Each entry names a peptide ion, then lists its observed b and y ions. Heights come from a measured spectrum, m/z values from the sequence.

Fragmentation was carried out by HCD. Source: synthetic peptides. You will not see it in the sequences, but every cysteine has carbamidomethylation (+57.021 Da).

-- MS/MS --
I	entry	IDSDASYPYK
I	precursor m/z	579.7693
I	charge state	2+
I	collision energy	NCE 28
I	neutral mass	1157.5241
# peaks
147.113|10 <y1>
229.118|49 <b2>
310.176|5 <y2>
316.150|5 <b3>
407.229|64 <y3>
431.177|3 <b4>
502.214|2 <b5>
570.292|16 <y4>
657.324|20 <y5>
728.361|27 <y6>
843.388|20 <y7>
930.420|100 <y8>
1045.447|89 <y9>

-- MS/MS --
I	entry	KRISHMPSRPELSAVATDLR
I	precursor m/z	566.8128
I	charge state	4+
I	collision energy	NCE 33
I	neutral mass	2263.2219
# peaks
175.119|45 <y1>
252.642|2 <y4^2>
285.203|2 <b2>
288.203|100 <y2>
311.693|36 <b5^2>
377.213|41 <b6^2>
403.230|9 <y3>
440.572|3 <b11^3>
469.255|4 <b8^2>
478.266|3 <b12^3>
504.278|29 <y4>
507.277|11 <b13^3>
530.956|10 <b14^3>
547.306|6 <b9^2>
548.291|4 <y15^3>
563.979|2 <b15^3>
575.315|56 <y5>
622.378|14 <b5>
660.354|12 <b11^2>
674.383|17 <y6>
707.886|4 <y13^2>
712.716|4 <y19^3>
716.896|7 <b12^2>
745.420|12 <y7>
753.419|6 <b6>
756.412|84 <y14^2>
760.412|15 <b13^2>
795.930|40 <b14^2>
821.933|8 <y15^2>
832.452|5 <y8>
845.464|14 <b15^2>
880.983|3 <b16^2>
890.462|3 <y16^2>
1171.632|3 <y11>

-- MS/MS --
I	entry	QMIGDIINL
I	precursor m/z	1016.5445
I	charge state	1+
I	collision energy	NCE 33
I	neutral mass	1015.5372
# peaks
246.145|22 <y2>
260.106|87 <b2>
373.190|77 <b3>
430.212|9 <b4>
545.239|100 <b5>
658.323|56 <b6>
771.407|11 <b7>
885.450|12 <b8>

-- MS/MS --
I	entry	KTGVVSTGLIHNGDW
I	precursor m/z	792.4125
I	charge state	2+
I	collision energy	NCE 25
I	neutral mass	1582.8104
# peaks
205.097|5 <y1>
230.150|12 <b2>
287.171|2 <b3>
320.124|5 <y2>
377.146|1 <y3>
386.240|18 <b4>
485.308|26 <b5>
491.188|12 <y4>
547.322|16 <b11^2>
572.340|8 <b6>
604.343|34 <b12^2>
628.247|50 <y5>
632.854|17 <b13^2>
673.388|8 <b7>
690.367|100 <b14^2>
728.365|5 <y14^2>
730.409|2 <b8>
741.331|12 <y6>
843.493|15 <b9>
854.416|5 <y7>
911.437|15 <y8>
956.578|33 <b10>
1012.485|12 <y9>
1093.636|19 <b11>
1099.517|38 <y10>
1198.585|27 <y11>
1297.654|1 <y12>
1354.675|15 <y13>
1455.723|12 <y14>

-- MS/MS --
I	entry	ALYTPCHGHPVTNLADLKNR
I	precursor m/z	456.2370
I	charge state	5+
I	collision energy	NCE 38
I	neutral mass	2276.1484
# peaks
175.119|45 <y1>
185.128|38 <b2>
209.132|6 <y3^2>
265.674|48 <y4^2>
289.162|49 <y2>
323.188|8 <y5^2>
358.706|12 <y6^2>
414.238|8 <y11^3>
415.248|6 <y7^2>
417.257|70 <y3>
472.270|9 <y8^2>
522.793|17 <y9^2>
530.341|100 <y4>
572.328|3 <y10^2>
577.962|3 <y15^3>
610.313|7 <y16^3>
620.854|18 <y11^2>
645.368|84 <y5>
716.405|90 <y6>
786.424|4 <y14^2>
829.489|28 <y7>
943.532|23 <y8>
1044.580|48 <y9>
1143.648|6 <y10>
1240.701|21 <y11>

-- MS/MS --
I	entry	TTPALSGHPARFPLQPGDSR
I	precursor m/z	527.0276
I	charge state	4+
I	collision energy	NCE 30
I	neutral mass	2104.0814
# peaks
203.103|20 <b2>
262.151|30 <y2>
266.130|6 <y5^2>
434.199|2 <y4>
447.574|3 <y12^3>
508.762|12 <y9^2>
512.267|3 <y14^3>
531.252|21 <y5>
541.278|4 <y15^3>
578.973|10 <y16^3>
602.652|17 <y17^3>
622.331|2 <y11^2>
635.003|100 <y18^3>
659.311|6 <y6>
670.857|41 <y12^2>
739.387|5 <y13^2>
767.897|5 <y14^2>
811.413|14 <y15^2>
867.955|10 <y16^2>
903.474|5 <y17^2>

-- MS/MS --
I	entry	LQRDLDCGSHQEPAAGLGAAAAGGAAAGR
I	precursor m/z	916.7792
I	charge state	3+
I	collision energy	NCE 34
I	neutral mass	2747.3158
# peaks
175.119|29 <y1>
513.278|7 <b4>
559.295|27 <y7>
591.770|20 <b10^2>
630.332|26 <y8>
655.799|56 <b11^2>
701.369|35 <y9>
720.320|84 <b12^2>
741.389|33 <b6>
768.847|16 <b13^2>
772.406|31 <y10>
804.365|22 <b14^2>
843.443|17 <y11>
868.394|20 <b16^2>
900.465|86 <y12>
988.966|13 <b19^2>
1013.549|25 <y13>
1024.484|12 <b20^2>
1045.473|19 <b9>
1070.570|61 <y14>
1141.607|29 <y15>
1182.532|17 <b10>
1212.644|22 <y16>
1309.697|100 <y17>
1438.740|12 <y18>

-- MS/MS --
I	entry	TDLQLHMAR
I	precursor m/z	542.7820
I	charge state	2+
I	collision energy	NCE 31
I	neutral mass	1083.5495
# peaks
175.119|16 <y1>
217.082|45 <b2>
246.156|17 <y2>
257.631|6 <y4^2>
314.173|6 <y5^2>
330.166|22 <b3>
377.197|34 <y3>
378.203|12 <y6^2>
434.745|58 <y7^2>
458.225|16 <b4>
492.258|20 <y8^2>
514.255|99 <y4>
571.309|7 <b5>
627.340|100 <y5>
708.367|6 <b6>
755.398|61 <y6>
839.408|3 <b7>
868.482|28 <y7>
910.445|2 <b8>
983.509|5 <y8>

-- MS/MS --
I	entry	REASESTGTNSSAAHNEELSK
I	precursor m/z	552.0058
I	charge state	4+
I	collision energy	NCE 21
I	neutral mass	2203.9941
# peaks
330.651|6 <b6^2>
381.175|5 <b7^2>
444.220|9 <b4>
460.209|12 <b9^2>
482.227|18 <y14^3>
515.909|15 <y15^3>
534.236|12 <b16^3>
544.920|16 <y16^3>
573.263|37 <b5>
586.781|28 <y11^2>
643.802|33 <y12^2>
660.295|21 <b6>
694.326|28 <y13^2>
722.837|100 <y14^2>
761.342|12 <b7>
773.361|35 <y15^2>
816.877|13 <y16^2>
818.364|13 <b8>